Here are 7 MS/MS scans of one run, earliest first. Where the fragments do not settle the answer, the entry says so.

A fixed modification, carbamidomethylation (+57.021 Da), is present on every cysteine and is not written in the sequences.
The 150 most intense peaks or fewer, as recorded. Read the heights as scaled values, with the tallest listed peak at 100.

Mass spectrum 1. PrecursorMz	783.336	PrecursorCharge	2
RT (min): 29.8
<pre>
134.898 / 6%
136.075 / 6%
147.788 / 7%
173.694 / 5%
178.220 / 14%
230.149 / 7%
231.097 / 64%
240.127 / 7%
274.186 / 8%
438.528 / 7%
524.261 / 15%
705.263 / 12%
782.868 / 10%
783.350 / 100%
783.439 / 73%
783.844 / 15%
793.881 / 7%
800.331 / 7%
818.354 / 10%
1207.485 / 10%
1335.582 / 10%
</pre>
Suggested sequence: ESGYMHIQCTKPD
Conf.: 85%
Lower-ranked matches: none found
Assignments:
ion	m/z
imm Y	136.075
int(TK)	230.149
y2	231.097
b6	705.263
b7-H2O	800.331
b7	818.354
b10	1207.485
b11	1335.582

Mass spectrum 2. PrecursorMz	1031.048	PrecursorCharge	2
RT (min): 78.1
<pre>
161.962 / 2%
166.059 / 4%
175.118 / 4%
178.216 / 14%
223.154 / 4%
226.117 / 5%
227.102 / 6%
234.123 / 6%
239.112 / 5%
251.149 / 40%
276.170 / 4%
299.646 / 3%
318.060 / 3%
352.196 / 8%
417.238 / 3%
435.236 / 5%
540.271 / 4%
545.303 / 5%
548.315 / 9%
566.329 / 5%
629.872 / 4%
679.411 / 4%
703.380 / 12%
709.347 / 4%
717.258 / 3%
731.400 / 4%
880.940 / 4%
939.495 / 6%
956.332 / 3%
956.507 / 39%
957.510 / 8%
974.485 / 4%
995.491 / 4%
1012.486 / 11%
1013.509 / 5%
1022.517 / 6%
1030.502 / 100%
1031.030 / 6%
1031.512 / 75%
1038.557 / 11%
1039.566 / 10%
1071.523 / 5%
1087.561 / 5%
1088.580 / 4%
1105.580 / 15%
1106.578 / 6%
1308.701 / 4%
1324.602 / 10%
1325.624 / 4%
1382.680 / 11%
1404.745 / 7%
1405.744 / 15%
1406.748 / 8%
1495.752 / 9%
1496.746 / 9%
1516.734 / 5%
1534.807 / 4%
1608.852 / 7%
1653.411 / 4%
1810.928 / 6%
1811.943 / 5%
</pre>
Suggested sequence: LHTTLLD(-18.01)ITDPQSVQQAAK
Conf.: 55%
Lower-ranked matches: LHTTLLDIT(-18.01)DPQSVQQAAK, 20%; LHTTLLDITD(-18.01)PQSVQQAAK, 10%
Assignments (top candidate):
ion	m/z
a2	223.154
int(PQ)	226.117
int(HT)	239.112
b2	251.149
b3	352.196
y4	417.238
b4-H2O	435.236
int(PQSVQ)	540.271
y5	545.303
b5-H2O	548.315
b5	566.329
b6	679.411
y7	731.400
y9-NH3	939.495
y9	956.507
y9 M+1	957.510
y18(2+)	974.485
prec-NH3(2+)	1022.517
y10	1071.523
b10-H2O	1087.561
b10	1105.580
b10 M+1	1106.578
y13	1382.680
y14	1495.752
y14 M+1	1496.746
y15	1608.852
y17	1810.928
y17 M+1	1811.943

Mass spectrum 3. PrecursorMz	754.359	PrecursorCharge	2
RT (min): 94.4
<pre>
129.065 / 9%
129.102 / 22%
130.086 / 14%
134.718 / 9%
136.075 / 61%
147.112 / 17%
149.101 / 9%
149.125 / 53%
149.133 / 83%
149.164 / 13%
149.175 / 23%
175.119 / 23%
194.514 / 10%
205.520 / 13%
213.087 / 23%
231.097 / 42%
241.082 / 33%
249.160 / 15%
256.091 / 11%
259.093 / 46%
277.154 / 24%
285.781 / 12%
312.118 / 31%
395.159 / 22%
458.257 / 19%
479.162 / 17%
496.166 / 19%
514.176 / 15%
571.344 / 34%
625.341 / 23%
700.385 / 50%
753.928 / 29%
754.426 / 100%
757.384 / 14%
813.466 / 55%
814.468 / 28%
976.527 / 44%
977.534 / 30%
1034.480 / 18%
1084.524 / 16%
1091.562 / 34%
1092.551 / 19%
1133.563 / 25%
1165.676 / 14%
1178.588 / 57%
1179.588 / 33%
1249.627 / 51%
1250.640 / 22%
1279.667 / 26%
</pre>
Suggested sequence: EEASDYLELD(-18.01)TIK
Conf.: 65%
Lower-ranked matches: EEASDYLELDT(-18.01)IK, 25%
Assignments (top candidate):
ion	m/z
y1-H2O	129.102
y1-NH3	130.086
imm Y	136.075
y1	147.112
a2	231.097
b2-H2O	241.082
int(YL-CO)	249.160
b2	259.093
int(YL)	277.154
b3-H2O	312.118
y4	458.257
b5-H2O	514.176
y5	571.344
y6	700.385
y7	813.466
y7 M+1	814.468
y8	976.527
y8 M+1	977.534
y9	1091.562
y10	1178.588
y10 M+1	1179.588
y11	1249.627
y11 M+1	1250.640

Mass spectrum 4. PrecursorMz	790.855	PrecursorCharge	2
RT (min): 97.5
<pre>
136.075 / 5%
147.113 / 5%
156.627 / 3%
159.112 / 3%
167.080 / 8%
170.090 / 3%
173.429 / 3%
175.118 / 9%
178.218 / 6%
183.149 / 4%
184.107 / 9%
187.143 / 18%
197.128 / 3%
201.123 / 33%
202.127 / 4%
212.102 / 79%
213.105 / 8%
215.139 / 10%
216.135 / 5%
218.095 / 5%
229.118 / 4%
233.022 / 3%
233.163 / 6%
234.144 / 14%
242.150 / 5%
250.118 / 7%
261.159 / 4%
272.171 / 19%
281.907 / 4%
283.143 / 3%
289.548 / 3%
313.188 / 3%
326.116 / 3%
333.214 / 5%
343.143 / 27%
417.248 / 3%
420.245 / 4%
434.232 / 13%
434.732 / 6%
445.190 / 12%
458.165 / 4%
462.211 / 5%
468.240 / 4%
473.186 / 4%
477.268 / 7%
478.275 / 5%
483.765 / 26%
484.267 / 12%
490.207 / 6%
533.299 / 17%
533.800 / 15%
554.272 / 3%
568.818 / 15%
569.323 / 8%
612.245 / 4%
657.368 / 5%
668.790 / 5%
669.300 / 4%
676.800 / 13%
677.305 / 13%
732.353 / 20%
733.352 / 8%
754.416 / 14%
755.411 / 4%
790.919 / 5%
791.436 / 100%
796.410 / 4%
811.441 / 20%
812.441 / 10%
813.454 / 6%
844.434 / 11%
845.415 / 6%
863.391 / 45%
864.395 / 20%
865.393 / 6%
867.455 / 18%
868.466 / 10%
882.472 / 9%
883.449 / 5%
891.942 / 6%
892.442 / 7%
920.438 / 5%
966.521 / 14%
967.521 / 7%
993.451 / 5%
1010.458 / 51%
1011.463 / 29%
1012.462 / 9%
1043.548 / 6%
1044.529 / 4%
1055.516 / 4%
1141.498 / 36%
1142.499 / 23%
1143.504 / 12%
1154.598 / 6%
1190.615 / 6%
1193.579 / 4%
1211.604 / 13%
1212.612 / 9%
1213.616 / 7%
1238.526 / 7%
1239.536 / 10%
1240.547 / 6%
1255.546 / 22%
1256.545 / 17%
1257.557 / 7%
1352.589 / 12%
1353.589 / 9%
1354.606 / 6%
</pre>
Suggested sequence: DIPNMFMD(-18.01)SAGSVSK
Conf.: 70%
Lower-ranked matches: DIPNMFMDS(-18.01)AGSVSK, 20%
Assignments (top candidate):
ion	m/z
y1	147.113
a2	201.123
a2 M+1	202.127
y2-H2O	216.135
b2	229.118
y2	234.144
y3	333.214
int(PNM)	343.143
y4	420.245
y5	477.268
y13(2+)	676.800
y13(2+) M+1	677.305
y8	732.353
y8 M+1	733.352
y9	863.391
y9 M+1	864.395
y9 M+2	865.393
y10	1010.458
y10 M+1	1011.463
y10 M+2	1012.462
y11	1141.498
y11 M+1	1142.499
y11 M+2	1143.504
y12-NH3	1238.526
y12	1255.546
y12 M+1	1256.545
y12 M+2	1257.557
y13	1352.589
y13 M+1	1353.589

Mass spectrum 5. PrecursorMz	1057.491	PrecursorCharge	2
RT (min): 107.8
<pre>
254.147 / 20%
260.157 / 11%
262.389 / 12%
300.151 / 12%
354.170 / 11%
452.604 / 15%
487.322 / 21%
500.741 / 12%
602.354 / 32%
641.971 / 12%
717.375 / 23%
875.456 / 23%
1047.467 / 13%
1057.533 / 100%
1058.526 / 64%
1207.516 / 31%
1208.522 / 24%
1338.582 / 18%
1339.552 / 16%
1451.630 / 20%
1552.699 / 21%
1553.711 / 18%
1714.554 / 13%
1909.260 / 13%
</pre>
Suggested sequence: ELGYVTLMCGDGTN(+0.98)DVGALK
Conf.: 90%
Lower-ranked matches: none found
Assignments:
ion	m/z
b3	300.151
y5	487.322
y6	602.354
y7	717.375
y9	875.456
y12	1207.516
y12 M+1	1208.522
y13	1338.582
y14	1451.630
y15	1552.699
y15 M+1	1553.711

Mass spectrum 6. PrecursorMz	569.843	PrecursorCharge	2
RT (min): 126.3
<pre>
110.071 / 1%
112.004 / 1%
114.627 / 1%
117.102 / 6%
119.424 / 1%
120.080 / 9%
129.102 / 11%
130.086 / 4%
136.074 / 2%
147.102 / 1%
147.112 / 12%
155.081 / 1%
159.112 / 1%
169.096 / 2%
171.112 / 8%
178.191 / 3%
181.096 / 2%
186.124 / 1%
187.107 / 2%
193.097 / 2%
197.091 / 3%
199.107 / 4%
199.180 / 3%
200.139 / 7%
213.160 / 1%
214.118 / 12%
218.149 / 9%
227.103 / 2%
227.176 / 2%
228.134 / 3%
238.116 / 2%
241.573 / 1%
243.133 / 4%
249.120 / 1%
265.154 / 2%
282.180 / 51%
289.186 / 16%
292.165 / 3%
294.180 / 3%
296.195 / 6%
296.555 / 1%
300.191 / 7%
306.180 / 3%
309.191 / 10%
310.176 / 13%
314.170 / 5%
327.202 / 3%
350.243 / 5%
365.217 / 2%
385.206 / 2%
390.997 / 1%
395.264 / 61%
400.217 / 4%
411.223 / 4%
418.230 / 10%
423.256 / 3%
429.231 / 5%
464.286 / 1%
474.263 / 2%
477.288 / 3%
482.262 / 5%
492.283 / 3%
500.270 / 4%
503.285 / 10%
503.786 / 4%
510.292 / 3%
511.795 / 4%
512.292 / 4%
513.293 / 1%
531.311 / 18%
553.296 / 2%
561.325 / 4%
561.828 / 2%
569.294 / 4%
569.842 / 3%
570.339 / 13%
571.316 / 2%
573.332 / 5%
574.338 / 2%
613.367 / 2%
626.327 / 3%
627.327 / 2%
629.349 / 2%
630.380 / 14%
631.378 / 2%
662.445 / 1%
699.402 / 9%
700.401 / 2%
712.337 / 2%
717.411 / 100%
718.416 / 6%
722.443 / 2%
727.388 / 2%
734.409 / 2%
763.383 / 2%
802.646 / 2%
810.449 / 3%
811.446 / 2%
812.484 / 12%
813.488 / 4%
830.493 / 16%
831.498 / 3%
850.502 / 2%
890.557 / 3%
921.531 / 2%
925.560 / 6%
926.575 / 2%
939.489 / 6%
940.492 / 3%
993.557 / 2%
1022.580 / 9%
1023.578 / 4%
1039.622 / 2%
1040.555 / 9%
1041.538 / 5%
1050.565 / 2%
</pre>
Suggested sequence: not identified

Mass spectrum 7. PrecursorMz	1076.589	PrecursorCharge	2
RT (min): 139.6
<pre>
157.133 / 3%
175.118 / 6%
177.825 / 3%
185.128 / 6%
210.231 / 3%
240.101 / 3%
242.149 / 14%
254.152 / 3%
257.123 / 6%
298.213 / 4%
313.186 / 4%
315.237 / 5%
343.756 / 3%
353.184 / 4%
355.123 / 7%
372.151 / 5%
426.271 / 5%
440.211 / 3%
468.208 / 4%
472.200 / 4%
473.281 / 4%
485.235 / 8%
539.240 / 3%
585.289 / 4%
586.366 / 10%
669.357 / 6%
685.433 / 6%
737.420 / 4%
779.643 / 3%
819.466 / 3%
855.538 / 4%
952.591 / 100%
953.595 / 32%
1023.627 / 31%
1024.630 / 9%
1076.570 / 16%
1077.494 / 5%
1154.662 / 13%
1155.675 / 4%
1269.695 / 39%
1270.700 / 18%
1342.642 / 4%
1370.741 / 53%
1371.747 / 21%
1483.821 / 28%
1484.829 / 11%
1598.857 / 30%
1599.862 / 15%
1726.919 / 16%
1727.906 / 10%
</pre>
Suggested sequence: LALQQDLTS(+27.99)MAPGLVIQAVR
Conf.: 90%
Lower-ranked matches: none found
Assignments:
ion	m/z
a2	157.133
y1	175.118
b2	185.128
int(LQ)	242.149
int(QQ)	257.123
b3	298.213
int(ALQ)	313.186
int(QQD)	372.151
b4	426.271
y4	473.281
int(LQQD)	485.235
y5	586.366
b6	669.357
y6	685.433
y8	855.538
y9	952.591
y9 M+1	953.595
y10	1023.627
y10 M+1	1024.630
y11	1154.662
y11 M+1	1155.675
y12	1269.695
y12 M+1	1270.700
y13	1370.741
y13 M+1	1371.747
y14	1483.821
y14 M+1	1484.829
y15	1598.857
y15 M+1	1599.862
y16	1726.919

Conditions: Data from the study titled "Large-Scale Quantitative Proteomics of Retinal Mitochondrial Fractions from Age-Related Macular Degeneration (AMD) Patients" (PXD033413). The biological source of the sample is Homo sapiens. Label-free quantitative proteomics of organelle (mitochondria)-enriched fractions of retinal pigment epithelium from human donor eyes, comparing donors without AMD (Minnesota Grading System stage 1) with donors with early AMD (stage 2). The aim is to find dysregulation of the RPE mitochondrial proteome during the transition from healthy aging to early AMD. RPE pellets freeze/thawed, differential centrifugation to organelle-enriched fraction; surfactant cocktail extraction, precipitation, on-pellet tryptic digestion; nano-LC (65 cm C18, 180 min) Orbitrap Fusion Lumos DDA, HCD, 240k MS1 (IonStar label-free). Enzyme: trypsin. Spectra from Orbitrap Fusion Lumos.